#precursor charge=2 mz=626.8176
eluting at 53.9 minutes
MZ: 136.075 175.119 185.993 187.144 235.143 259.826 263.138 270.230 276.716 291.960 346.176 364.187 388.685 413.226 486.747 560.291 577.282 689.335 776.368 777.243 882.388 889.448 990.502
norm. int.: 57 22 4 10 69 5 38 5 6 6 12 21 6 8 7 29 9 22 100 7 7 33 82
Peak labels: 776.368 y6, 990.502 y8, 235.143 a2, 136.075 imm. Y, 263.138 b2, 889.448 y7, 560.291 y4, 175.119 y1, 689.335 y5, 364.187 b3, 346.176 b3-H2O, 577.282 y9 2+, 413.226 y3, 486.747 y8-H2O 2+, 388.685 y6 2+
Match: VYTLSEFTHR (confidence 0.99)
Mods: none
Calculated mass: 1251.6248 Da
Cleavages seen: 8 of 9
Taxon: Homo sapiens
Observed mass: 1251.621 Da
Residues whose order the peaks leave open: T8-H9

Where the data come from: Sample: Homo sapiens. Fragmentation used: HCD.